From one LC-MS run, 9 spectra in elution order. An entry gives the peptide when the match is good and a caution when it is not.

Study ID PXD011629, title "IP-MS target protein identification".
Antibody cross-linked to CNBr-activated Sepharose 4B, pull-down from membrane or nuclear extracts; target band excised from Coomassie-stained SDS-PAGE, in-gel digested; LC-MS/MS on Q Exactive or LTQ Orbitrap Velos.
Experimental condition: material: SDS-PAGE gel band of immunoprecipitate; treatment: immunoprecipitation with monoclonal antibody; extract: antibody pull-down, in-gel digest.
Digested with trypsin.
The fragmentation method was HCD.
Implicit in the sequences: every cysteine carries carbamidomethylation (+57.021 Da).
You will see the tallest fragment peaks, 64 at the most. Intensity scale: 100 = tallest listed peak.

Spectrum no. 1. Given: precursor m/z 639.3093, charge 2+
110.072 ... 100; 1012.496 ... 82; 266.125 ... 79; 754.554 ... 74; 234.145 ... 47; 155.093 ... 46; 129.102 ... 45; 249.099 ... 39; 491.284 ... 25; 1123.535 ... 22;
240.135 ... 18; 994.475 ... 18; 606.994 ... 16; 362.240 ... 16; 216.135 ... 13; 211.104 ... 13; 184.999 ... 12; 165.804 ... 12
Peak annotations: 234.145 = y2 +SK; 362.240 = y3 +K; 491.284 = y4 +E; 1012.496 = y9; 266.125 = b2 +HQ; 129.102 = y1-H2O; 216.135 = y2-H2O; 1123.535 = y10-NH3; 249.099 = b2-NH3; 110.072 = immonium H
Suggested sequence: HQGTFTDEKSK (strong, 90%)

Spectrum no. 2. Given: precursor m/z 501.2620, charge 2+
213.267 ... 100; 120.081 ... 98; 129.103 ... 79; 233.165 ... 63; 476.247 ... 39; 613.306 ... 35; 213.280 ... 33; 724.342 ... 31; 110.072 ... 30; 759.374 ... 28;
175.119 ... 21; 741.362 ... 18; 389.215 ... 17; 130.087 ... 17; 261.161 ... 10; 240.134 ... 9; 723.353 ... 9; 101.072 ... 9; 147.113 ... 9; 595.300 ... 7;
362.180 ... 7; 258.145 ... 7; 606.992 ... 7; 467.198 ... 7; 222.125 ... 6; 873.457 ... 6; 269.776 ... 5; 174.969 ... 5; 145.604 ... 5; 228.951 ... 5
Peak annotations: 147.113 = y1 +K; 476.247 = y4 +SNQ; 741.362 = y6 +QH; 261.161 = b2 +FL; 389.215 = b3 +Q; 613.306 = b5 +HS; 129.103 = y1-H2O; 130.087 = y1-NH3; 258.145 = y2-NH3; 723.353 = y6-H2O; 724.342 = y6-NH3; 362.180 = y6-H2O^2+; 595.300 = b5-H2O; 233.165 = a2; 467.198 = QHSN internal; 101.072 = immonium Q; 110.072 = immonium H; 120.081 = immonium F
Suggested sequence: FLQHSNQK (very strong, 99%)

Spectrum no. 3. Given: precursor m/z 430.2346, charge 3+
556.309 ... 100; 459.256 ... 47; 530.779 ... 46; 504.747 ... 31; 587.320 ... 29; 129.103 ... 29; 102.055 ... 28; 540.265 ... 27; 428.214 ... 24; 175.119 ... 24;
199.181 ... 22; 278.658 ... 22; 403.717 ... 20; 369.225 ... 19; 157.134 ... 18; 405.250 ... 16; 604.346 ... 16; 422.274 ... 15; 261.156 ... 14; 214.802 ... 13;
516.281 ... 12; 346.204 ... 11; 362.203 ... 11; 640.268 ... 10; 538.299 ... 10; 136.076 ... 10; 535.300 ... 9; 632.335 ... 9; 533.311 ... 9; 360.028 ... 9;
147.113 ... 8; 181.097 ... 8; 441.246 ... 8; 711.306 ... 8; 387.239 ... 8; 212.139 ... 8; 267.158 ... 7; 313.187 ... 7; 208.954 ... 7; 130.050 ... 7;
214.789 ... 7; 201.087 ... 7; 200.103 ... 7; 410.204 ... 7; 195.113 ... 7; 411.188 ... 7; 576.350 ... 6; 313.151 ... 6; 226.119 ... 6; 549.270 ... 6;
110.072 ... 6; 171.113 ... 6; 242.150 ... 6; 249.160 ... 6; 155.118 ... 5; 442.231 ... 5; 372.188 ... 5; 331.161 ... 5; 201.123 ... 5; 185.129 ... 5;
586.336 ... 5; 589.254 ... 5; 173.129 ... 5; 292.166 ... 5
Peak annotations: 147.113 = y1 +K; 261.156 = y2 +N; 362.203 = y3 +T; 459.256 = y4 +P; 556.309 = y5 +P; 278.658 = y5^2+; 292.166 = b2 +KY; 405.250 = b3 +I; 533.311 = b4 +Q; 267.158 = b4^2+; 604.346 = b5 +A; 129.103 = y1-H2O; 441.246 = y4-H2O; 442.231 = y4-NH3; 538.299 = y5-H2O; 387.239 = b3-H2O; 516.281 = b4-NH3; 586.336 = b5-H2O; 587.320 = b5-NH3; 576.350 = a5; 313.151 = PTN internal; 313.187 = IQA internal; 410.204 = PPTN internal; 102.055 = immonium E; 136.076 = immonium Y
Suggested sequence: KYIQAEPPTNK (very strong, 99%)

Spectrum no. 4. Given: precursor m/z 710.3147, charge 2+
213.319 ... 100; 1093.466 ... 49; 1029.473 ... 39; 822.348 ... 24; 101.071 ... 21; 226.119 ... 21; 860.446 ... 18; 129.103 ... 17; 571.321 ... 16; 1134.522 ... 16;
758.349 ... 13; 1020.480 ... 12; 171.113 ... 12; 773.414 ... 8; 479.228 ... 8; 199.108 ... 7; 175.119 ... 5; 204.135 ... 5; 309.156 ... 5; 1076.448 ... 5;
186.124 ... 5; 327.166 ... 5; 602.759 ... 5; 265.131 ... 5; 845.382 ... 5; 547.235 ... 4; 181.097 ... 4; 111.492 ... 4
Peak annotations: 204.135 = y2 +GK; 479.228 = y4 +QM(ox); 822.348 = y7 +PMD; 1093.466 = y10 +PSS; 547.235 = y10^2+; 199.108 = b2 +TP; 327.166 = b3 +Q; 129.103 = y1-H2O; 186.124 = y2-H2O; 758.349 = y7-CH4SO; 845.382 = y8-CH4SO; 1029.473 = y10-CH4SO; 1076.448 = y10-NH3; 181.097 = b2-H2O; 309.156 = b3-H2O; 171.113 = a2; 101.071 = immonium Q
Suggested sequence: TPQPSSPMDQM(ox)GK (moderate, 80%) or TPQPSSPM(ox)DQMGK (very weak, 10%)

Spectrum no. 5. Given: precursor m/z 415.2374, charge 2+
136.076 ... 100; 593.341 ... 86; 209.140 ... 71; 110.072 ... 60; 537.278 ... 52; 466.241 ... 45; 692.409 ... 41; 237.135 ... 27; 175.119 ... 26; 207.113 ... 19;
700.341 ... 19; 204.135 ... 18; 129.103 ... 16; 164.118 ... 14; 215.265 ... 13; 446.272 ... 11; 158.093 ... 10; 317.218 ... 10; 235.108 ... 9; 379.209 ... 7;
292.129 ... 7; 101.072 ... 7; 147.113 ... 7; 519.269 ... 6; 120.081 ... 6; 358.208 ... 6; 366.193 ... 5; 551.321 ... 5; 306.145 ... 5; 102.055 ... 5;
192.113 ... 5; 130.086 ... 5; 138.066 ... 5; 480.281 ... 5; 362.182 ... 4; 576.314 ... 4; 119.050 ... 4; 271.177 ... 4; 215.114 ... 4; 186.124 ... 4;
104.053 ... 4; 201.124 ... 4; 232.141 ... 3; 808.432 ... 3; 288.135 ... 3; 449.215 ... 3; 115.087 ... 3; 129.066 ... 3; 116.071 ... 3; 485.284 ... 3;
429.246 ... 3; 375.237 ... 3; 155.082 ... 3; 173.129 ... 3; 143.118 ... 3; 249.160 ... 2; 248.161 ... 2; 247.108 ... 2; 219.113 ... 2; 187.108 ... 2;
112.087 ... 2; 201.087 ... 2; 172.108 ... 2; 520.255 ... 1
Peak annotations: 175.119 = y1 +R; 375.237 = y3 +SL; 446.272 = y4 +A; 593.341 = y5 +F; 692.409 = y6 +V; 237.135 = b2 +HV; 158.093 = y1-NH3; 271.177 = y2-NH3; 358.208 = y3-NH3; 429.246 = y4-NH3; 576.314 = y5-NH3; 366.193 = b3-H2O; 209.140 = a2; 173.129 = SL-CO internal; 201.124 = SL internal; 219.113 = FA internal; 288.135 = FAS-H2O internal; 306.145 = FAS internal; 110.072 = immonium H; 112.087 = immonium R-NH3; 120.081 = immonium F
Suggested sequence: HVFASLR (very strong, 99%)
Probably mixed in: GAYASFGR, 2+, precursor 414.70. Ions: 129.066 = b2; 232.141 = y2; 292.129 = b3; 379.209 = y3; 466.241 = y4; 537.278 = y5; 700.341 = y6

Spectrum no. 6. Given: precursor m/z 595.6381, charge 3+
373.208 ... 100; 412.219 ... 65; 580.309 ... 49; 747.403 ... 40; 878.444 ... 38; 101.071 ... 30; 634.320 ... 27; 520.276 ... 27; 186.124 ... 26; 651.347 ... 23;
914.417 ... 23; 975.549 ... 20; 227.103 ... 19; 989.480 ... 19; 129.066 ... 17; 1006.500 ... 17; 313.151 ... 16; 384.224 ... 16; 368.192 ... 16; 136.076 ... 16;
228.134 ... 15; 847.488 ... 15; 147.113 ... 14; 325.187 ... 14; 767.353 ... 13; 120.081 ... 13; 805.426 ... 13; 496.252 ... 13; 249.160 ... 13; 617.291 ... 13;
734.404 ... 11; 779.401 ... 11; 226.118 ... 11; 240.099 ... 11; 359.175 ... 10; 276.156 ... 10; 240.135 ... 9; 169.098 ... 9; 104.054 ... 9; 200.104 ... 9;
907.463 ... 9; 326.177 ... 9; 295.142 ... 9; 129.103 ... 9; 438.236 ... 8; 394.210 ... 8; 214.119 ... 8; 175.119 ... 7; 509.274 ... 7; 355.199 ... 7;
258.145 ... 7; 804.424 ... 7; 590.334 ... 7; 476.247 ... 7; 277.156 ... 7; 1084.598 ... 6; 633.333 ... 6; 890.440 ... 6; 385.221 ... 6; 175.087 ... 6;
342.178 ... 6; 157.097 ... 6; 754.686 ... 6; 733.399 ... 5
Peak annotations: 147.113 = y1 +K; 276.156 = y2 +E; 373.208 = y3 +P; 520.276 = y4 +F; 634.320 = y5 +N; 747.403 = y6 +L; 878.444 = y7 +M; 1006.500 = y8 +Q; 313.151 = b3 +SPQ; 412.219 = b4 +V; 509.274 = b5 +P; 580.309 = b6 +A; 651.347 = b7 +A; 779.401 = b8 +Q; 907.463 = b9 +Q; 129.103 = y1-H2O; 258.145 = y2-H2O; 355.199 = y3-H2O; 617.291 = y5-NH3; 989.480 = y8-NH3; 295.142 = b3-H2O; 394.210 = b4-H2O; 633.333 = b7-H2O; 890.440 = b9-NH3; 157.097 = a2; 384.224 = a4; 169.098 = PA internal; 200.104 = AQ internal; 226.118 = PQ internal; 227.103 = PE internal; 228.134 = QV internal; 240.135 = PAA internal; 325.187 = PQV internal; 359.175 = MLN internal; 368.192 = PAAQ internal; 496.252 = PAAQQ internal; 101.071 = immonium Q; 104.054 = immonium M; 120.081 = immonium F
Suggested sequence: SPQVPAAQQMLNFPEK (very strong, 98%)

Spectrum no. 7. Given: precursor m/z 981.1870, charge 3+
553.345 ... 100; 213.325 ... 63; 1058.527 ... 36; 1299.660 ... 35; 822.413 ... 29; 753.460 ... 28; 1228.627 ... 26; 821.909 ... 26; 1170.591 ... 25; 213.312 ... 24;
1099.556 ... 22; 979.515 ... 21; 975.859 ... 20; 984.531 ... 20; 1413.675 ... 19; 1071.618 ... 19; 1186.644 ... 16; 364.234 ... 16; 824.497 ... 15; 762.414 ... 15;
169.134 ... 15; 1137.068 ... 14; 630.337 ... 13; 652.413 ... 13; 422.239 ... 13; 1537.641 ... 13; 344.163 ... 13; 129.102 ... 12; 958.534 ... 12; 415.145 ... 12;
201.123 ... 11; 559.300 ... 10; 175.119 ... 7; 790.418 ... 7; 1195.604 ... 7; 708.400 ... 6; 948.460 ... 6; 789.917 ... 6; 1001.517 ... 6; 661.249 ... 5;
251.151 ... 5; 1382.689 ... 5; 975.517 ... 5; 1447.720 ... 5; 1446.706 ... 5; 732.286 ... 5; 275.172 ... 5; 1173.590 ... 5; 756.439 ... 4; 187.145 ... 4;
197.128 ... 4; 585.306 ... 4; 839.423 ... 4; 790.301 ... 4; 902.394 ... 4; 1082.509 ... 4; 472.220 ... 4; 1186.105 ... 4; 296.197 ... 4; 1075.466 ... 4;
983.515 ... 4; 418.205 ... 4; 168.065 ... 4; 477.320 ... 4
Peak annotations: 175.119 = y1 +R; 553.345 = y5; 652.413 = y6 +V; 753.460 = y7 +T; 824.497 = y8 +A; 984.531 = y9 +C; 1099.556 = y10 +D; 1170.591 = y11 +A; 1413.675 = y13 +NE; 201.123 = b2 +VT; 762.414 = b6; 958.534 = b8 +PV; 1071.618 = b9 +I; 1186.644 = b10 +D; 708.400 = b12^2+ +KT; 979.515 = b17^2+; 983.515 = y18-H2O^2+; 296.197 = b3-H2O; 1137.068 = b20-NH3^2+; 1186.105 = b21-H2O^2+; 975.517 = prec-NH3^3+; 169.134 = PV-CO internal; 197.128 = PV internal
Suggested sequence: VTLEYRPVIDKTLNEADCATVPPAIR (very strong, 99%)
Probably mixed in: DSDPVM(ox)AGIGEEIAHFQK, 2+, precursor 980.46. Ions: 275.172 = y2; 415.145 = b4; 422.239 = y3; 559.300 = y4; 630.337 = y5; 661.249 = b6; 732.286 = b7; 902.394 = b9; 1058.527 = y9; 1228.627 = y11; 1299.660 = y12; 1446.706 = y13

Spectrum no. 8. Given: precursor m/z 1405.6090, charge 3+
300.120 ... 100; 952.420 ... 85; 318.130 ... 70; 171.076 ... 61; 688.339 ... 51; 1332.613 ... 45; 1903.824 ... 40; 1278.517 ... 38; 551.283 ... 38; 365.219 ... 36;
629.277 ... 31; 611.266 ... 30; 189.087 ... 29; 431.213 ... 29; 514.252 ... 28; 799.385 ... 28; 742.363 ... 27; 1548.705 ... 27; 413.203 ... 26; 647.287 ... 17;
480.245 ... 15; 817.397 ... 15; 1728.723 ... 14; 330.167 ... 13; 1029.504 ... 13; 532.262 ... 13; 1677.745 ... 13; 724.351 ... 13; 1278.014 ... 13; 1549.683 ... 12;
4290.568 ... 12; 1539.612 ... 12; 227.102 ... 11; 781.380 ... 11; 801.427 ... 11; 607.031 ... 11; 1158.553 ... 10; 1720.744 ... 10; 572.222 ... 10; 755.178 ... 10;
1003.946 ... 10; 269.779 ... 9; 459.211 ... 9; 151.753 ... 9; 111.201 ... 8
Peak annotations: 365.219 = y3 +FAK; 480.245 = y4 +D; 551.283 = y5 +A; 688.339 = y6 +H; 801.427 = y7 +L; 1029.504 = y9 +NN; 1158.553 = y10 +E; 1332.613 = y12 +SS; 1548.705 = y14 +TD; 1677.745 = y15 +E; 1903.824 = y17 +PE; 952.420 = y17^2+; 1278.014 = y22^2+; 189.087 = b2 +ST; 318.130 = b3 +E; 431.213 = b4 +L; 532.262 = b5 +T; 647.287 = b6 +D; 817.397 = b8 +LG; 171.076 = b2-H2O; 300.120 = b3-H2O; 413.203 = b4-H2O; 514.252 = b5-H2O; 629.277 = b6-H2O; 742.363 = b7-H2O; 799.385 = b8-H2O; 227.102 = PE internal; 330.167 = LTD internal; 459.211 = ELTD internal; 572.222 = PEETD internal
Suggested sequence: STELTDLGLDSLDNSVTCECTPEETDSSENNLHADFAK (strong, 90%)

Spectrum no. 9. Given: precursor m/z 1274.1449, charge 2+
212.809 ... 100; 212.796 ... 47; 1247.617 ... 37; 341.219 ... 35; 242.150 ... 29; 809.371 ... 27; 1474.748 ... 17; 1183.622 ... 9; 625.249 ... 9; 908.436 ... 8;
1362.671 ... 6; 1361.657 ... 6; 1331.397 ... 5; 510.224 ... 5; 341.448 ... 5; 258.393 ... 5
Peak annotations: 510.224 = y4; 625.249 = y5 +D; 809.371 = y7 +AI; 908.436 = y8 +V; 1247.617 = y11 +PIE; 1361.657 = y12 +N; 1474.748 = y13 +L; 242.150 = b2 +IQ; 341.219 = b3 +V; 1183.622 = y11-CH4SO; 1362.671 = y12 13C
Suggested sequence: IQVISQSSTELNPIEVAIDEM(ox)SK (strong, 90%)